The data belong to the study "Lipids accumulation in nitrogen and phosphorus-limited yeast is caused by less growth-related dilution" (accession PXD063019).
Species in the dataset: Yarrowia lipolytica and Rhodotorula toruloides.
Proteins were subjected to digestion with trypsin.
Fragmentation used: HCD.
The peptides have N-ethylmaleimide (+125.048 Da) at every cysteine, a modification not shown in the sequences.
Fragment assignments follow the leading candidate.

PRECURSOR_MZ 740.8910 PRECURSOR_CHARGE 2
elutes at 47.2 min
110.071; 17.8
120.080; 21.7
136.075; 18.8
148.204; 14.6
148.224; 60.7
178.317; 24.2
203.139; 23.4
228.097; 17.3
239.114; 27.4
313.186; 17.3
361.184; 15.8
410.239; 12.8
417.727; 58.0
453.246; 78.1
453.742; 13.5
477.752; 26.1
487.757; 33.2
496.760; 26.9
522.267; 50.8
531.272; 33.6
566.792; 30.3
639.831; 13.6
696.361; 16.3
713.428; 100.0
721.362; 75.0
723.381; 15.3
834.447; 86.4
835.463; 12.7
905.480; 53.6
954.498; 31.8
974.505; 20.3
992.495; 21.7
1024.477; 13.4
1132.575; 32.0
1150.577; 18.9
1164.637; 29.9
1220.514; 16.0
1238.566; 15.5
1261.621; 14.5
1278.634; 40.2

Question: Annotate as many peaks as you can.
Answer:
| m/z | ion |
|---|---|
| 203.139 | y2 +LA |
| 239.114 | b2 +TH |
| 721.362 | b8 |
| 361.184 | b8^2+ |
| 834.447 | b9 +I |
| 417.727 | b9^2+ |
| 905.480 | b10 +A |
| 453.246 | b10^2+ |
| 496.760 | b11^2+ +S |
| 1150.577 | b13 +SA |
| 1278.634 | b14 +Q |
| 639.831 | b14^2+ |
| 696.361 | b15^2+ +L |
| 313.186 | y3-H2O |
| 974.505 | b11-H2O |
| 487.757 | b11-H2O^2+ |
| 531.272 | b12-H2O^2+ |
| 1132.575 | b13-H2O |
| 566.792 | b13-H2O^2+ |
| 1261.621 | b14-NH3 |
| 110.071 | imm H |

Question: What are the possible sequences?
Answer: {"THPAATAAIASSAQLA": "confident"}

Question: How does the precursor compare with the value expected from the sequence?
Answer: By calculation the m/z is 740.8914, which means an error of -0.5 ppm.